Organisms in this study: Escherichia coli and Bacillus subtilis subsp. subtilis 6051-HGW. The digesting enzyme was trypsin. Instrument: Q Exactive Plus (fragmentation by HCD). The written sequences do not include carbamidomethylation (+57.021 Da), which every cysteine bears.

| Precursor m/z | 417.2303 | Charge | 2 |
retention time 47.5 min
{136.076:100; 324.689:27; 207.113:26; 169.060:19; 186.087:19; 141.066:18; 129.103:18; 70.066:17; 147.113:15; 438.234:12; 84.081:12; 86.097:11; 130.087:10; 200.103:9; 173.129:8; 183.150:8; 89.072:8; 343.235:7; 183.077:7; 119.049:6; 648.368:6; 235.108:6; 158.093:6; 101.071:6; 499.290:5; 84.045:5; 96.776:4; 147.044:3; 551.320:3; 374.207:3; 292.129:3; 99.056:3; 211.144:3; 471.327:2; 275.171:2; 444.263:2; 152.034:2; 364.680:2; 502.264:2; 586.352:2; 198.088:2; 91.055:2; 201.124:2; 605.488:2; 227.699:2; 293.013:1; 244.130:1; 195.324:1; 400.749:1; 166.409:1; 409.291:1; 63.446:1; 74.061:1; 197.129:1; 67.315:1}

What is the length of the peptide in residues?
It has 7 residues.

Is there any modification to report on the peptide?
Negative.

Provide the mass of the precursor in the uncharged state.
832.446 Da [(m/z − 1.00728) × 2].

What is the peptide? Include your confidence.
ANPLYQK
Reliability: firm, 99%

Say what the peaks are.
y1 at 147.113, y2 at 275.171, y3 at 438.234, y4 at 551.320, y5 at 648.368, y5^2 at 324.689, b2 at 186.087, y1-H2O at 129.103, y1-NH3 at 130.087, b2-NH3 at 169.060, a2 at 158.093, internal-PL-CO at 183.150, internal-PL at 211.144, internal-YQ at 292.129, internal-PLY at 374.207, internal-PLYQ at 502.264, imm(P) at 70.066, imm(Q-NH3) at 84.045, imm(K-NH3) at 84.081, imm(L/I) at 86.097, imm(Q) at 101.071, imm(Y) at 136.076